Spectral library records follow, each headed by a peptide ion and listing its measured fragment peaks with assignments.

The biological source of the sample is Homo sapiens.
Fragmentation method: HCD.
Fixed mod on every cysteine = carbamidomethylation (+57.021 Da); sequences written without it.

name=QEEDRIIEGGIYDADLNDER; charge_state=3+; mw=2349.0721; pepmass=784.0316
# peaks
(101.072,6) <a1>;
(102.056,6) <E immonium>;
(110.072,9);
(120.081,9);
(129.103,7);
(130.087,3);
(136.076,58) <Y immonium>;
(143.118,4);
(147.113,8);
(157.134,7);
(159.077,3);
(159.092,3);
(175.119,17) <y1>;
(185.129,9);
(187.108,4);
(200.140,5);
(201.124,3);
(209.314,21);
(212.104,3);
(215.140,8);
(227.177,3) <internal-II>;
(230.114,7) <a2>;
(244.094,4) <internal-EGG>;
(249.160,6);
(251.103,8) <internal-YD-CO>;
(279.098,15) <internal-YD>;
(284.124,3);
(302.135,12);
(304.162,42) <y2>;
(311.172,4);
(347.230,4);
(366.130,4);
(377.180,3) <b6-H2O++>;
(419.189,3) <y3>;
(437.204,7);
(465.164,5) <internal-YDAD>;
(465.199,3) <y8-H2O++>;
(474.232,17);
(479.215,6);
(498.245,9) <b8-H2O++>;
(498.741,3) <b8-NH3++>;
(523.213,3);
(526.756,3) <b9-H2O++>;
(527.251,3) <b9-NH3++>;
(533.232,21) <y4>;
(555.213,9);
(555.266,31) <b10-H2O++>;
(564.270,11) <b10++>;
(597.810,9);
(606.816,4);
(611.807,12) <b11-H2O++>;
(641.254,3) <b5-NH3>;
(646.315,41) <y5>;
(750.855,11) <b13-H2O++>;
(754.338,13) <b6-NH3>;
(760.420,21);
(761.344,49) <y6>;
(761.424,21);
(771.365,6) <b6>;
(772.357,6);
(778.028,21) <p-H2O+++>;
(825.356,6);
(832.379,63) <y7>;
(843.885,6) <b15-H2O++>;
(852.367,3);
(859.488,14);
(860.490,21);
(861.482,3);
(867.422,17) <b7-NH3>;
(884.449,8) <b7>;
(930.381,3) <y8-NH3>;
(947.407,80) <y8>;
(964.486,3);
(970.525,6);
(971.528,9);
(987.549,9);
(988.553,16);
(993.966,18);
(996.463,9) <b8-NH3>;
(1002.966,12);
(1013.490,9) <b8>;
(1014.959,3) <b18-H2O++>;
(1045.514,6);
(1046.994,10) <y18++>;
(1047.495,13) <y18++ M+1>;
(1050.501,7);
(1059.512,3);
(1101.637,14);
(1109.530,11) <b10-H2O>;
(1110.477,100) <y9>;
(1127.533,44) <b10>;
(1194.615,6);
(1195.598,13);
(1212.628,13) <a11>;
(1213.615,3);
(1222.604,8) <b11-H2O>;
(1223.595,25) <b11-NH3>;
(1240.616,25) <b11>;
(1337.599,9) <y12>;
(1466.643,6) <y13>
END
Match confidence: firm, 99%